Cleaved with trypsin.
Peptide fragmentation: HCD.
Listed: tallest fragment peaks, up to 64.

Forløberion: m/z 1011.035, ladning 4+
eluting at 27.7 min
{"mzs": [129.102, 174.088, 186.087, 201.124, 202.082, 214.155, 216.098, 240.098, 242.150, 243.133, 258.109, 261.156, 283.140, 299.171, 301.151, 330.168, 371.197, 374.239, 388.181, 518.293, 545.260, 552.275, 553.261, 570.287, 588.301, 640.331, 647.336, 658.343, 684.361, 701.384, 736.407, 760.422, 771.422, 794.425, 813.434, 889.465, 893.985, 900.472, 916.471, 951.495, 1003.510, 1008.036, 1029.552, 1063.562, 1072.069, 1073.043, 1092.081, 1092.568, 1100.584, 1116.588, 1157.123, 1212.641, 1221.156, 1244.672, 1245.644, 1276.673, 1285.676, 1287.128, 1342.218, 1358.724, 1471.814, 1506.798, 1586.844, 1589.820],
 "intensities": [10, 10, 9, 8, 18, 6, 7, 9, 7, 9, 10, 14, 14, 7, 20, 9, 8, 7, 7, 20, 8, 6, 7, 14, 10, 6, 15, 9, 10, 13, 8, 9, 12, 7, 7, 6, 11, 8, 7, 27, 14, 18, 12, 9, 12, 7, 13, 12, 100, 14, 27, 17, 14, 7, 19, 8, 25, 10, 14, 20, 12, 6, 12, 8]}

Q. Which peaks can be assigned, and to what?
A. 261.16 -> y2, 374.24 -> y3, 518.29 -> y5, 647.34 -> y6, 760.42 -> y7, 889.47 -> y8, 1003.51 -> y9, 1116.59 -> y10, 1244.67 -> y11, 736.41 -> y13^2, 1586.84 -> y14, 893.99 -> y16^2, 951.50 -> y17^2, 1008.04 -> y18^2, 1072.07 -> y19^2, 1100.58 -> y20^2, 1157.12 -> y21^2, 1221.16 -> y22^2, 1285.68 -> y23^2, 1342.22 -> y24^2, 1506.80 -> y27^2, 202.08 -> b2, 301.15 -> b3, 388.18 -> b4, 588.30 -> b6, 701.38 -> b7, 916.47 -> b9, 1029.55 -> b10, 1245.64 -> b12, 1358.72 -> b13, 1471.81 -> b14, 129.10 -> y1-H2O, 1063.56 -> y19-NH3^2, 1092.08 -> y20-NH3^2, 1212.64 -> y22-NH3^2, 1276.67 -> y23-H2O^2, 283.14 -> b3-H2O, 570.29 -> b6-H2O, 684.36 -> b7-NH3, 174.09 -> a2, 186.09 -> int. GQ, 201.12 -> int. SL, 214.16 -> int. QL-CO, 216.10 -> int. SQ, 240.10 -> int. EQ-H2O, 242.15 -> int. QL, 243.13 -> int. LE, 258.11 -> int. EQ, 299.17 -> int. QLG, 330.17 -> int. LTD

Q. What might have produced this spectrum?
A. NSVSSLLSQLTDLLEQLGQLDTVDLNKLNEIEGSLNK (confidence 0.99)

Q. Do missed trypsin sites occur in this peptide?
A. Missed cleavages: 1; C-terminal to K27.